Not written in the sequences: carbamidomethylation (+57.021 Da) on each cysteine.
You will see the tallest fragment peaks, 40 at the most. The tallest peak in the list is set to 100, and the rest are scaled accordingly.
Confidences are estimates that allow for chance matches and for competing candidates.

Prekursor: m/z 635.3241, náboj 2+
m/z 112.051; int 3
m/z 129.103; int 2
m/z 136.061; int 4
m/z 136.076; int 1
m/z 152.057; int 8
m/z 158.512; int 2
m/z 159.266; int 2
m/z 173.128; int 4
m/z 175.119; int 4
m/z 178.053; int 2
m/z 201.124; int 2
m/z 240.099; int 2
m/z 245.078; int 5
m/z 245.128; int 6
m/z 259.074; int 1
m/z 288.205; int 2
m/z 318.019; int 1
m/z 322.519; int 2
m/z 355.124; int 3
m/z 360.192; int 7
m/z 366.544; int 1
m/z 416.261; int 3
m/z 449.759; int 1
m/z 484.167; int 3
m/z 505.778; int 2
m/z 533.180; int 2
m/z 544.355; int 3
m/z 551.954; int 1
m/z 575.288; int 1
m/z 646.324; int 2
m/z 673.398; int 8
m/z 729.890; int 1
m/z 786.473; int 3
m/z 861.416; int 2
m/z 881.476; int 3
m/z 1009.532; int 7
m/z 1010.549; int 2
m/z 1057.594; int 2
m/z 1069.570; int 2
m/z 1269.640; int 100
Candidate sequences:
1. [-17.0265]-QQDEIEKQLR [0.90]
Modifications: cyclisation to pyroglutamate on the N-terminus
Precursor mass error: -1.9 ppm
Explained intensity: 62%
Bonds covered: 8 of 9
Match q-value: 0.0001
From protein: tRNA uridine 5-carboxymethylaminomethyl modification enzyme MnmG (mnmG, Q8XAY0)
Location: 555-564
Species: Escherichia coli
Precursor neutral mass: 1268.634 Da
Order taken from the database: Q1-Q2
Fragment assignments: 175.119 is y1 | 288.205 is y2 | 416.261 is y3 | 544.355 is y4 | 673.398 is y5 | 786.473 is y6 | 240.099 is b2 | 355.124 is b3 | 484.167 is b4 | 449.759 is y7-NH3++ | 1269.640 is p

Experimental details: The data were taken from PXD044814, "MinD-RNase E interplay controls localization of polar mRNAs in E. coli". Biological source: Escherichia coli. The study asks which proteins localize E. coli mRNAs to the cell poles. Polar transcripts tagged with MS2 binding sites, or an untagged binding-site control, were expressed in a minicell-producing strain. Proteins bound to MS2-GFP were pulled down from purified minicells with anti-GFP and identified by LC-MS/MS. Experimental condition: strain: chi1488 (minicell-producing); material: minicells (cell poles); extract: anti-GFP pull-down of MS2-GFP-bound RNA, on-bead tryptic digest. Proteins were digested with trypsin. The data come from Q Exactive Plus. Where isotope peaks gave a fragment's charge, it was converted to its singly charged m/z.